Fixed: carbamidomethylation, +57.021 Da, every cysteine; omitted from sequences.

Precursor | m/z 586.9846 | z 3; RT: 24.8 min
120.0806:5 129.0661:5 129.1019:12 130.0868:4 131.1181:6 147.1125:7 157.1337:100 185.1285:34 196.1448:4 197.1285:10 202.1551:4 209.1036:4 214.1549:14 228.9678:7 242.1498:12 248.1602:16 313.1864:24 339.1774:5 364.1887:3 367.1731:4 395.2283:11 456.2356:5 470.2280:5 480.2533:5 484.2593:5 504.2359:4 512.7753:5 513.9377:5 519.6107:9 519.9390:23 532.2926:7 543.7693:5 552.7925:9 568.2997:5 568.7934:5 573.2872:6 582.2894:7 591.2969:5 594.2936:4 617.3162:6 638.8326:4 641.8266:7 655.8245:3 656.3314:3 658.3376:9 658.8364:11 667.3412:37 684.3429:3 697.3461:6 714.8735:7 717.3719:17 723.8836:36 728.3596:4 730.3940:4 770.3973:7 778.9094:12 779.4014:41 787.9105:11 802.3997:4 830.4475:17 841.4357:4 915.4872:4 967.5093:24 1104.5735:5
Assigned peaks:
120.0806: immonium F
129.1019: y1-H2O
130.0868: y1-NH3
147.1125: y1
157.1337: a2
185.1285: b2
209.1036: int. AH
214.1549: int. LQ-CO
242.1498: int. LQ
248.1602: y2
313.1864: b3
367.1731: int. GTAH
395.2283: y3
484.2593: y8++
532.2926: y4
552.7925: y9++
638.8326: y11++
658.3376: y12-H2O++
658.8364: y12-H2O++ isotope
667.3412: y12++
714.8735: y13-H2O++
717.3719: y6
723.8836: y13++
778.9094: y14-H2O++
779.4014: y14-NH3++
787.9105: y14++
830.4475: y7
967.5093: y8
1104.5735: y9
Ranking: {"ALQIGTAHHLGQHFTK": 0.99}
PTMs: none
Mass error: -0.3 ppm
Share of listed intensity explained: 72%
Bonds covered: 12 of 15
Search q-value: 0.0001
Measured neutral mass: 1757.932 Da

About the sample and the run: The sample: organism: Metallosphaera javensis; material: whole cells; treatment: none (host monoculture). The protease used was trypsin. Run on Orbitrap Exploris 480, fragmented with HCD.